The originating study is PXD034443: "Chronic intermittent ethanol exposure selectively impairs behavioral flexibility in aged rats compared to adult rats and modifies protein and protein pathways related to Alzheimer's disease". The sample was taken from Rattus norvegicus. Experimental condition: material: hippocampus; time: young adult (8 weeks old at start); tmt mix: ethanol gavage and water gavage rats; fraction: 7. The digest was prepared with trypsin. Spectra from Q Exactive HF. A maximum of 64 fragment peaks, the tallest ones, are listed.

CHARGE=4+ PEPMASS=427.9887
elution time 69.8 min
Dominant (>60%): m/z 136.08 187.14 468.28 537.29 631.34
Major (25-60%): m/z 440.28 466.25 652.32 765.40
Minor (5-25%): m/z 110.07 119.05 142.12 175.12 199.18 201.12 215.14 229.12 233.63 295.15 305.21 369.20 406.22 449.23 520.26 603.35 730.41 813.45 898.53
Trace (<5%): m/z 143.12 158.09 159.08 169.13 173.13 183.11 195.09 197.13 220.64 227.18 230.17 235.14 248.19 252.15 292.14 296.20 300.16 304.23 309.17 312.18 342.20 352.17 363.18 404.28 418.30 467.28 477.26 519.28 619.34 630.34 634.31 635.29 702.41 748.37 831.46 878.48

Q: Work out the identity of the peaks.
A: b1 (468.28); imm Y (136.08); internal TI-CO (187.14); y5 (537.29); b2 (631.34); y6 (652.32); y4 (466.25); y7 (765.40); a1 (440.28); y1 (175.12); a2 (603.35); imm H (110.07); tag ion (305.21); y4(2+) (233.63); y3 (369.20); internal ID (229.12); y4-NH3 (449.23); internal TI (215.14); b3 (730.41); internal II-CO (199.18); internal VT (201.12); y5-NH3 (520.26); y2-NH3 (295.15); b4-H2O (813.45); y2 (312.18); internal VT-H2O (183.11); internal PGH (292.14); internal GH (195.09); y6-NH3 (635.29); y1-NH3 (158.09); y8 (878.48); b4 (831.46); a3 (702.41); y3-NH3 (352.17); internal IID (342.20); internal VT-CO (173.13); internal IDA (300.16); y7-NH3 (748.37); internal TI-H2O (197.13); internal II (227.18); internal APGH (363.18); y6-H2O (634.31)

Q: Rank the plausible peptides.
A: [TMTpro]-YYVTIIDAPGHR
Certainty: near certain
Next best: none close

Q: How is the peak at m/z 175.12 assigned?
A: Ion: y1. m/z: 175.12. Corresponds to the last residue (R), charge 1+.